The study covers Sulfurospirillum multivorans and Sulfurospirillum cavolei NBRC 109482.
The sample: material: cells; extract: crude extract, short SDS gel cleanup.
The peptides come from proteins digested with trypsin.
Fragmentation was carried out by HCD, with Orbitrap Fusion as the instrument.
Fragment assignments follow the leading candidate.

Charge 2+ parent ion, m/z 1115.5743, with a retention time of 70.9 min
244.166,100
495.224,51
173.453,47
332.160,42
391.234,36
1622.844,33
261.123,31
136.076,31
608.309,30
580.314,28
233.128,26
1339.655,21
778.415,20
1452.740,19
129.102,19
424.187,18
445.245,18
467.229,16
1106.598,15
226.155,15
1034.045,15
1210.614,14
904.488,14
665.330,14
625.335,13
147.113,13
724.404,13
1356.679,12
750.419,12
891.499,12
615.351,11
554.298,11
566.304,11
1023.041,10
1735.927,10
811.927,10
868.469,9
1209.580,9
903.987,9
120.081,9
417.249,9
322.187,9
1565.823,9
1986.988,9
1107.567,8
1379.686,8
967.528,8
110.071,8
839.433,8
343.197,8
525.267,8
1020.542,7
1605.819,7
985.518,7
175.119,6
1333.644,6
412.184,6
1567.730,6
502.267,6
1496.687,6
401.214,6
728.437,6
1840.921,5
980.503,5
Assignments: 147.113 -> y1+, 244.166 -> y2+, 391.234 -> y3+, 554.298 -> y4+, 625.335 -> y5+, 724.404 -> y6+, 839.433 -> y7+, 967.528 -> y8+, 1210.614 -> y10+, 1339.655 -> y11+, 1452.740 -> y12+, 1565.823 -> y13+, 1622.844 -> y14+, 811.927 -> y14++, 1735.927 -> y15+, 868.469 -> y15++, 903.987 -> y16++, 985.518 -> y17++, 1034.045 -> y18++, 261.123 -> b2+, 424.187 -> b3+, 495.224 -> b4+, 608.309 -> b5+, 665.330 -> b6+, 778.415 -> b7+, 891.499 -> b8+, 1020.542 -> b9+, 1605.819 -> b14+, 1986.988 -> b17+, 129.102 -> y1-H2O+, 226.155 -> y2-H2O+, 233.128 -> a2+, 467.229 -> a4+, 580.314 -> a5+, 750.419 -> a7+, 332.160 -> PYA internal, 343.197 -> KDV internal, 445.245 -> PYAI internal, 502.267 -> PYAIG internal, 615.351 -> PYAIGL internal, 120.081 -> F immonium, 136.076 -> Y immonium, 904.488 -> y16++ M+1
Putative IDs:
- YPYAIGLLENEKDVAYFPK: near certain
PTMs: none
Monoisotopic mass: 2229.1358 Da
Explained intensity: 80%
Bond coverage: 17 of 18
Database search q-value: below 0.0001
Protein: Periplasmic protein (SMUL_3039, A0AA86DZD8)
Location: 102-120
Precursor neutral mass: 2229.134 Da